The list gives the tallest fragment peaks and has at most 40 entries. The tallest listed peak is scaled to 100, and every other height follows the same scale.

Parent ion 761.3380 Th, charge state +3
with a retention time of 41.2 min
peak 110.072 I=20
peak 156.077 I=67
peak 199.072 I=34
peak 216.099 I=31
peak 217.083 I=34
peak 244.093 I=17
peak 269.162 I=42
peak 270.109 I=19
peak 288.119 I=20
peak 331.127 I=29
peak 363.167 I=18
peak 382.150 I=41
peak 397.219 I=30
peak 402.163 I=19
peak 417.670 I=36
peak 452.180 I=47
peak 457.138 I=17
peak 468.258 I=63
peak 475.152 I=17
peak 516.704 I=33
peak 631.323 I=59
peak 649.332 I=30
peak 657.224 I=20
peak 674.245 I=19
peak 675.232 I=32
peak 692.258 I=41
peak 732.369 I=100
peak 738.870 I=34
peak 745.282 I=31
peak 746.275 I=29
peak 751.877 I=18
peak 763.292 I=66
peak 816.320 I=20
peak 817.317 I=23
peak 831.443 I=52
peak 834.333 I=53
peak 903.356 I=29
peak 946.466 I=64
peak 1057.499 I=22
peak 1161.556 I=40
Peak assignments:
110.072 → imm(H)
156.077 → y1
199.072 → int DT-H2O
216.099 → int SQ
217.083 → int DT
244.093 → int QD
269.162 → y2
270.109 → int ASE-H2O
288.119 → int ASE
331.127 → int SQD
363.167 → int YAQ
397.219 → y3
402.163 → int ASQD
468.258 → y4
475.152 → b4-NH3
631.323 → y5
674.245 → b6-H2O
675.232 → b6-NH3
692.258 → b6
732.369 → y6
745.282 → b7-H2O
746.275 → b7-NH3
763.292 → b7
816.320 → b8-H2O
831.443 → y7
834.333 → b8
903.356 → b9-H2O
946.466 → y8
1057.499 → y9-NH3
1161.556 → y10
Candidate: QM[Oxidation]DTEAAASEASQDVTYAQLH 0.99
PTMs: oxidation on M2 | Elemental formula: C93H144N26O39S | Monoisotopic mass: 2280.9805 Da | Error: +5.1 ppm | Share of listed intensity explained: 79% | Source protein: Leukocyte immunoglobulin-like receptor subfamily B member 3 (LILRB3, O75022) | Location: 579-599 | Protein's organism: Homo sapiens | Residues the ladder does not order: Q1-A6, S9-A11, S12-Q13

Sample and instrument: The specimen is from Homo sapiens. Precursor fragmentation: HCD.